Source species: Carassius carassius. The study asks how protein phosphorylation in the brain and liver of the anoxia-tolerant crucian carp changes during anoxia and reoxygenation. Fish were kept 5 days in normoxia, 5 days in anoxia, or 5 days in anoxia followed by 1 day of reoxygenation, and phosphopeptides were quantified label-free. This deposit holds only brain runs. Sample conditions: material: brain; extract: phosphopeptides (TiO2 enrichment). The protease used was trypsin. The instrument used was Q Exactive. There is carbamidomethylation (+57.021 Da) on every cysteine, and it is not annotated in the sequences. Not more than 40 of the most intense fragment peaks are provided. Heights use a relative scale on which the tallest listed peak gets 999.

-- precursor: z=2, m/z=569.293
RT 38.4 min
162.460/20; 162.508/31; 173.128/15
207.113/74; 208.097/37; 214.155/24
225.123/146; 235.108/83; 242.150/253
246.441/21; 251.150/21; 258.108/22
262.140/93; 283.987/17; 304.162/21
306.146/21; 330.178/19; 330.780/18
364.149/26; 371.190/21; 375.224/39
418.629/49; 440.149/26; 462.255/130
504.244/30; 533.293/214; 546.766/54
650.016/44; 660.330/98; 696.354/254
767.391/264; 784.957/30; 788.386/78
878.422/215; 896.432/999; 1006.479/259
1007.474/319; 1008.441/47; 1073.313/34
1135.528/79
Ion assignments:
ion	m/z
int(AY-CO)	207.113
a2	214.155
b2-NH3	225.123
int(AY)	235.108
b2	242.150
int(QE)	258.108
y2	262.140
int(AYA)	306.146
int(EAY)	364.149
b3	371.190
y3	375.224
y4	462.255
y5	533.293
y6	696.354
y7	767.391
y8-H2O	878.422
y8	896.432
y9-H2O	1006.479
y9-NH3	1007.474
First choice: LQEAYASLDK
Chance of being right: 99%
Molecular formula: C50H80N12O18 | Theoretical neutral mass: 1136.5714 Da | Intensity explained: 81% | Cleavages seen: 7 of 9 | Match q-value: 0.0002 | Protein match: Microtubule-associated protein 1B-like isoform X1 (LOC113066880, A0A6P6ME03) | Residues the ladder does not order: L1-Q2, D9-K10